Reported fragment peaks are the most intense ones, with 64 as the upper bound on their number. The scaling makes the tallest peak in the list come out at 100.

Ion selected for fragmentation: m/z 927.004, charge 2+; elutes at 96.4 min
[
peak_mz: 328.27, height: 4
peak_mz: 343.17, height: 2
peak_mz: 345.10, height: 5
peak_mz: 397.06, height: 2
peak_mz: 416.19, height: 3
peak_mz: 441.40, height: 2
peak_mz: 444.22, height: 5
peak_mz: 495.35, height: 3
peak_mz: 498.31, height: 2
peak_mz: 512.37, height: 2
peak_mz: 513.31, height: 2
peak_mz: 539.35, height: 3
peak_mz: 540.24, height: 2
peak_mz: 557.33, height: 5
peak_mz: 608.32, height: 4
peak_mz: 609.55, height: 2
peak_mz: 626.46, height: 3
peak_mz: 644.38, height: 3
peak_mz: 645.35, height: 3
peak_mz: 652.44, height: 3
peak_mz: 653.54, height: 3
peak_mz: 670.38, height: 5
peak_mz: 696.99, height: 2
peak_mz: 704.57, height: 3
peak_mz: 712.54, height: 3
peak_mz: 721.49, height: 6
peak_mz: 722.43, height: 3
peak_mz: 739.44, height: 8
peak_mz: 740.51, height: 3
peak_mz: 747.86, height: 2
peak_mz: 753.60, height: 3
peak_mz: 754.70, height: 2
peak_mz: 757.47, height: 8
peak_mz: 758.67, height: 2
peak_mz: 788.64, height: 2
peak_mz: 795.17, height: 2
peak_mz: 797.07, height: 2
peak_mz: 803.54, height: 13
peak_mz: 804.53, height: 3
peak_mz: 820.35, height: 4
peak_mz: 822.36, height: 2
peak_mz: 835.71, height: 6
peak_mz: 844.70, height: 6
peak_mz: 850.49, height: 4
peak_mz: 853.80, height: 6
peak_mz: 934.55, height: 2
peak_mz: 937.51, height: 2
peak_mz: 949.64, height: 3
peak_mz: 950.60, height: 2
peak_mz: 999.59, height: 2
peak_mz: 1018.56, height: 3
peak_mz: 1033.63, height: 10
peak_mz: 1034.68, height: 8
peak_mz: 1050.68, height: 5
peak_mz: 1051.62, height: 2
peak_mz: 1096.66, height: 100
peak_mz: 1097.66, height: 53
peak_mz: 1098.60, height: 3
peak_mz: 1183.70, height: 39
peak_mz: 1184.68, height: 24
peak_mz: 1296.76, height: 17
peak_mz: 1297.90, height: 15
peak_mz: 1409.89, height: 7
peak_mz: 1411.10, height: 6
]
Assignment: TQDVILSPPVSAERIVE (0.99)
Modified residues: none | Calculated monoisotopic mass: 1851.9942 Da | Backbone bonds with an ion: 8 of 16 | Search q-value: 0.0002 | Protein: Fatty acid synthase subunit alpha (fas2, Q10289) | Residues: 31-47 | Species: Schizosaccharomyces pombe | Precursor neutral mass: 1851.993 Da | Order not shown by the fragments: T1-D3, P9-V10, S11-A12, E13-E17
Marked peaks: 328.27 -> b3-NH3, 345.10 -> b3, 416.19 -> a4, 444.22 -> b4, 498.31 -> y4-H2O, 539.35 -> b5-H2O, 557.33 -> b5, 645.35 -> y5, 652.44 -> b6-H2O, 653.54 -> b6-NH3, 670.38 -> b6, 739.44 -> b7-H2O, 757.47 -> b7, 803.54 -> y7, 804.53 -> y7 isotope, 934.55 -> b9-NH3, 999.59 -> y9, 1033.63 -> b10-NH3, 1034.68 -> b10-NH3 isotope, 1050.68 -> b10, 1051.62 -> b10 isotope, 1096.66 -> y10, 1097.66 -> y10 isotope, 1183.70 -> y11, 1184.68 -> y11 isotope, 1296.76 -> y12, 1297.90 -> y12 isotope, 1409.89 -> y13

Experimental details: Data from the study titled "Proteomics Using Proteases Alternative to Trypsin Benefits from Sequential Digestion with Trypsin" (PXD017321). Sample source (organism): Schizosaccharomyces pombe OY26. The sample: strain: oy26; material: whole cell lysate; extract: in-gel digest with GluC. The peptides come from proteins digested with Glu-C. Fragment spectra were generated by CID and measured on LTQ Orbitrap Elite. Fragment m/z values are accurate only to about 0.5.